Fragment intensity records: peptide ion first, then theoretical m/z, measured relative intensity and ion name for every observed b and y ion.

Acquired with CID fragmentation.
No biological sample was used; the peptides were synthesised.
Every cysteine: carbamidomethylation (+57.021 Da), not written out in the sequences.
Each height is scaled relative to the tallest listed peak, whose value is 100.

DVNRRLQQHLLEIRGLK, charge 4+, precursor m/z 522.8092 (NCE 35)
m=147.113 h=1 = y1 | m=159.113 h=1 = y3++ | m=196.139 h=1 = y5+++ |
m=214.454 h=1 = b5+++ | m=215.103 h=2 = b2 | m=237.163 h=1 = y4++ |
m=239.154 h=1 = y6+++ | m=243.127 h=2 = b4++ | m=252.149 h=1 = b6+++ |
m=260.197 h=2 = y2 | m=276.848 h=1 = y7+++ | m=293.705 h=34 = y5++ |
m=294.835 h=1 = b7+++ | m=317.218 h=2 = y3 | m=321.178 h=2 = b5++ |
m=329.146 h=2 = b3 | m=358.227 h=3 = y6++ | m=377.720 h=1 = b6++ |
m=383.207 h=9 = b9+++ | m=414.769 h=10 = y7++ | m=420.902 h=20 = b10+++ |
m=441.749 h=5 = b7++ | m=445.602 h=1 = y11+++ | m=458.597 h=8 = b11+++ |
m=471.311 h=10 = y8++ | m=473.319 h=5 = y4 | m=485.247 h=10 = b4 |
m=501.611 h=15 = b12+++ | m=505.778 h=9 = b8++ | m=535.330 h=1 = y13+++ |
m=539.306 h=1 = b13+++ | m=574.308 h=100 = b9++ | m=586.404 h=12 = y5 |
m=587.364 h=10 = y14+++ | m=591.339 h=7 = b14+++ | m=603.870 h=5 = y10++ |
m=610.347 h=18 = b15+++ | m=625.378 h=4 = y15+++ | m=630.850 h=52 = b10++ |
m=658.401 h=1 = y16+++ | m=667.899 h=2 = y11++ | m=687.392 h=7 = b11++ |
m=715.446 h=27 = y6 | m=724.441 h=2 = y12++ | m=751.913 h=56 = b12++ |
m=802.491 h=1 = y13++ | m=808.455 h=1 = b13++ | m=828.530 h=19 = y7 |
m=880.542 h=1 = y14++ | m=882.490 h=1 = b7 | m=941.614 h=1 = y8 |
m=1010.549 h=1 = b8 | m=1147.608 h=1 = b9

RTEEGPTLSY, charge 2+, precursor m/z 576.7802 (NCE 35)
m=182.081 h=16 = y1 | m=258.156 h=1 = b2 | m=269.113 h=55 = y2 |
m=287.135 h=1 = b5++ | m=335.661 h=1 = b6++ | m=382.197 h=10 = y3 |
m=386.185 h=1 = b7++ | m=387.199 h=5 = b3 | m=442.727 h=11 = b8++ |
m=483.245 h=1 = y4 | m=486.243 h=69 = b9++ | m=516.241 h=9 = b4 |
m=573.263 h=1 = b5 | m=637.319 h=8 = y6 | m=670.315 h=1 = b6 |
m=766.362 h=3 = y7 | m=771.363 h=20 = b7 | m=884.447 h=100 = b8 |
m=895.404 h=1 = y8 | m=971.479 h=32 = b9 | m=996.452 h=1 = y9

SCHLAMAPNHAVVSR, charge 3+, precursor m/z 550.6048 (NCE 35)
m=175.119 h=1 = y1 | m=181.113 h=1 = y3++ | m=230.648 h=2 = y4++ |
m=248.070 h=9 = b2 | m=262.151 h=2 = y2 | m=334.696 h=13 = y6++ |
m=350.649 h=1 = b6++ | m=361.219 h=9 = y3 | m=385.129 h=21 = b3 |
m=386.167 h=4 = b7++ | m=391.717 h=3 = y7++ | m=434.694 h=2 = b8++ |
m=440.243 h=41 = y8++ | m=460.288 h=35 = y4 | m=475.762 h=36 = y9++ |
m=498.213 h=31 = b4 | m=531.325 h=38 = y5 | m=541.282 h=30 = y10++ |
m=560.245 h=12 = b10++ | m=569.250 h=20 = b5 | m=576.801 h=100 = y11++ |
m=595.763 h=25 = b11++ | m=633.343 h=79 = y12++ | m=645.298 h=9 = b12++ |
m=668.384 h=10 = y6 | m=700.291 h=12 = b6 | m=701.872 h=60 = y13++ |
m=738.348 h=1 = b14++ | m=771.328 h=20 = b7 | m=782.427 h=3 = y7 |
m=868.380 h=1 = b8 | m=879.480 h=16 = y8 | m=950.517 h=3 = y9 |
m=982.423 h=6 = b9 | m=1081.557 h=1 = y10 | m=1152.594 h=4 = y11 |
m=1265.678 h=1 = y12

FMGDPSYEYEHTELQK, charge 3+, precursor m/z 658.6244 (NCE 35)
m=259.153 h=1 = y4++ | m=275.171 h=1 = y2 | m=279.116 h=4 = b2 |
m=336.138 h=1 = b3 | m=378.206 h=1 = y6++ | m=388.255 h=1 = y3 |
m=442.727 h=1 = y7++ | m=451.165 h=4 = b4 | m=517.298 h=1 = y4 |
m=524.259 h=1 = y8++ | m=548.217 h=1 = b5 | m=588.780 h=1 = y9++ |
m=618.346 h=1 = y5 | m=635.249 h=1 = b6 | m=670.312 h=1 = y10++ |
m=678.764 h=1 = b11++ | m=713.828 h=1 = y11++ | m=729.288 h=1 = b12++ |
m=755.405 h=1 = y6 | m=762.354 h=34 = y12++ | m=793.809 h=1 = b13++ |
m=798.313 h=1 = b7 | m=819.868 h=4 = y13++ | m=848.378 h=100 = y14++ |
m=850.351 h=1 = b14++ | m=884.447 h=1 = y7 | m=913.899 h=10 = y15++ |
m=914.380 h=10 = b15++ | m=927.355 h=1 = b8 | m=1047.510 h=1 = y8 |
m=1090.419 h=1 = b9 | m=1176.553 h=1 = y9 | m=1219.461 h=1 = b10 |
m=1339.616 h=1 = y10 | m=1356.520 h=1 = b11 | m=1426.649 h=1 = y11

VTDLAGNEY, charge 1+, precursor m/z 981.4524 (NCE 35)
m=311.124 h=1 = y2 | m=316.150 h=1 = b3 | m=425.167 h=1 = y3 |
m=429.234 h=2 = b4 | m=482.188 h=9 = y4 | m=500.271 h=19 = b5 |
m=553.225 h=18 = y5 | m=557.293 h=8 = b6 | m=666.309 h=14 = y6 |
m=671.336 h=23 = b7 | m=781.336 h=11 = y7 | m=800.378 h=100 = b8 |
m=882.384 h=1 = y8

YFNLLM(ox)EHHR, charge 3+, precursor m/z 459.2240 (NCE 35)
m=175.119 h=1 = y1 | m=225.122 h=1 = y3++ | m=289.643 h=1 = y4++ |
m=311.139 h=15 = b2 | m=312.178 h=4 = y2 | m=363.161 h=3 = y5++ |
m=419.703 h=17 = y6++ | m=425.182 h=4 = b3 | m=449.237 h=1 = y3 |
m=476.245 h=9 = y7++ | m=532.747 h=1 = b8++ | m=533.267 h=100 = y8++ |
m=538.266 h=3 = b4 | m=578.279 h=1 = y4 | m=601.277 h=2 = b9++ |
m=606.801 h=37 = y9++ | m=651.350 h=1 = b5 | m=725.315 h=1 = y5 |
m=798.385 h=1 = b6 | m=838.399 h=1 = y6 | m=927.428 h=1 = b7 |
m=1064.487 h=1 = b8

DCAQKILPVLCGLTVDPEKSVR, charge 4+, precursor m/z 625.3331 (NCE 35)
m=175.119 h=1 = y1 | m=181.113 h=1 = y3++ | m=239.141 h=1 = y6+++ |
m=245.161 h=1 = y4++ | m=274.187 h=1 = y2 | m=276.065 h=1 = b2 |
m=277.484 h=1 = y7+++ | m=302.131 h=1 = b5++ | m=310.507 h=1 = y8+++ |
m=344.189 h=1 = y9+++ | m=347.102 h=1 = b3 | m=358.208 h=4 = y6++ |
m=358.673 h=4 = b6++ | m=361.219 h=1 = y3 | m=400.891 h=9 = y11+++ |
m=415.215 h=12 = b7++ | m=415.722 h=8 = y7++ | m=454.234 h=5 = y12+++ |
m=463.742 h=4 = b8++ | m=465.256 h=4 = y8++ | m=475.161 h=2 = b4 |
m=489.314 h=1 = y4 | m=491.929 h=8 = y13+++ | m=513.276 h=10 = b9++ |
m=515.780 h=5 = y9++ | m=524.952 h=1 = y14+++ | m=557.303 h=47 = y15+++ |
m=569.818 h=8 = b10++ | m=572.322 h=6 = y10++ | m=594.998 h=7 = y16+++ |
m=600.833 h=13 = y11++ | m=603.255 h=13 = b5 | m=618.357 h=1 = y5 |
m=632.692 h=1 = y17+++ | m=649.833 h=3 = b11++ | m=678.344 h=4 = b12++ |
m=680.848 h=27 = y12++ | m=713.371 h=2 = b19+++ | m=715.410 h=3 = y6 |
m=716.340 h=15 = b6 | m=734.886 h=2 = b13++ | m=737.390 h=16 = y13++ |
m=741.756 h=16 = y20+++ | m=742.382 h=16 = b20+++ | m=775.404 h=1 = b21+++ |
m=786.924 h=7 = y14++ | m=829.424 h=17 = b7 | m=830.437 h=9 = y7 |
m=834.944 h=2 = b15++ | m=835.451 h=100 = y15++ | m=892.458 h=2 = b16++ |
m=926.476 h=1 = b8 | m=929.505 h=1 = y8 | m=940.984 h=1 = b17++ |
m=948.535 h=1 = y17++ | m=1005.505 h=1 = b18++ | m=1012.582 h=1 = y18++ |
m=1025.545 h=3 = b9 | m=1030.553 h=1 = y9 | m=1069.553 h=1 = b19++ |
m=1076.612 h=1 = y19++ | m=1138.629 h=1 = b10 | m=1143.637 h=1 = y10 |
m=1192.145 h=1 = y21++ | m=1200.658 h=1 = y11 | m=1298.660 h=1 = b11 |
m=1468.765 h=1 = b13

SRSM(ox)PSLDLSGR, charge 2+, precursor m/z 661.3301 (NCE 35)
m=232.140 h=1 = y2 | m=244.140 h=3 = b2 | m=319.172 h=2 = y3 |
m=331.172 h=2 = b3 | m=374.203 h=1 = y7++ | m=388.192 h=4 = b7++ |
m=422.730 h=2 = y8++ | m=432.257 h=100 = y4 | m=445.705 h=2 = b8++ |
m=478.208 h=6 = b4 | m=496.247 h=2 = y9++ | m=502.247 h=2 = b9++ |
m=539.763 h=4 = y10++ | m=545.763 h=4 = b10++ | m=547.283 h=14 = y5 |
m=574.274 h=3 = b11++ | m=575.261 h=2 = b5 | m=747.400 h=4 = y7 |
m=775.377 h=3 = b7 | m=844.452 h=22 = y8 | m=890.404 h=66 = b8 |
m=991.488 h=2 = y9 | m=1003.488 h=4 = b9 | m=1078.520 h=8 = y10 |
m=1090.520 h=4 = b10 | m=1147.541 h=4 = b11

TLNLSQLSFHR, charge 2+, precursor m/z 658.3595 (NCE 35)
m=215.139 h=7 = b2 | m=312.178 h=15 = y2 | m=329.182 h=19 = b3 |
m=330.185 h=3 = y5++ | m=394.214 h=1 = y6++ | m=437.730 h=6 = y7++ |
m=442.266 h=10 = b4 | m=459.246 h=26 = y3 | m=494.272 h=10 = y8++ |
m=529.298 h=8 = b5 | m=546.278 h=65 = y4 | m=657.357 h=1 = b6 |
m=659.362 h=1 = y5 | m=770.441 h=14 = b7 | m=787.421 h=41 = y6 |
m=857.473 h=11 = b8 | m=874.453 h=100 = y7 | m=987.537 h=26 = y8 |
m=1004.541 h=3 = b9 | m=1101.580 h=29 = y9 | m=1141.600 h=14 = b10 |
m=1214.664 h=1 = y10

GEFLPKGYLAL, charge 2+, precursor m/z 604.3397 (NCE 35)
m=187.071 h=1 = b2 | m=203.139 h=8 = y2 | m=316.223 h=1 = y3 |
m=334.140 h=18 = b3 | m=365.200 h=1 = b7++ | m=437.773 h=1 = y8++ |
m=446.732 h=2 = b8++ | m=447.224 h=25 = b4 | m=479.286 h=1 = y4 |
m=503.274 h=8 = b9++ | m=511.308 h=10 = y9++ | m=536.308 h=1 = y5 |
m=538.792 h=100 = b10++ | m=544.277 h=1 = b5 | m=575.829 h=2 = y10++ |
m=664.403 h=1 = y6 | m=672.372 h=1 = b6 | m=729.393 h=1 = b7 |
m=761.456 h=55 = y7 | m=874.540 h=6 = y8 | m=892.456 h=4 = b8 |
m=1005.540 h=25 = b9 | m=1021.608 h=5 = y9 | m=1076.578 h=17 = b10

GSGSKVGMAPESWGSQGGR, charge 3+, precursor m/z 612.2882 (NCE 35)
m=175.119 h=1 = y1 | m=202.082 h=1 = b3 | m=209.108 h=1 = b5++ |
m=209.114 h=1 = y4++ | m=232.140 h=1 = y2 | m=289.114 h=13 = b4 |
m=289.162 h=13 = y3 | m=352.673 h=1 = b8++ | m=374.180 h=11 = y7++ |
m=388.192 h=6 = b9++ | m=417.209 h=23 = b5 | m=417.220 h=23 = y4 |
m=417.696 h=23 = y8++ | m=436.718 h=5 = b10++ | m=482.218 h=2 = y9++ |
m=501.240 h=12 = b11++ | m=504.252 h=25 = y5 | m=516.278 h=7 = b6 |
m=530.744 h=100 = y10++ | m=544.756 h=18 = b12++ | m=561.274 h=90 = y6 |
m=566.263 h=22 = y11++ | m=573.299 h=7 = b7 | m=631.783 h=9 = y12++ |
m=637.795 h=35 = b13++ | m=660.294 h=6 = y13++ | m=666.306 h=22 = b14++ |
m=704.340 h=19 = b8 | m=709.822 h=18 = b15++ | m=709.828 h=18 = y14++ |
m=747.353 h=23 = y7 | m=773.851 h=34 = b16++ | m=773.875 h=34 = y15++ |
m=775.377 h=70 = b9 | m=802.362 h=4 = b17++ | m=830.873 h=14 = b18++ |
m=834.385 h=15 = y8 | m=845.902 h=9 = y17++ | m=872.429 h=1 = b10 |
m=889.418 h=3 = y18++ | m=963.428 h=3 = y9 | m=1001.472 h=14 = b11 |
m=1060.481 h=4 = y10 | m=1088.504 h=7 = b12 | m=1131.518 h=1 = y11 |
m=1274.583 h=1 = b13 | m=1418.637 h=1 = b15 | m=1418.648 h=1 = y14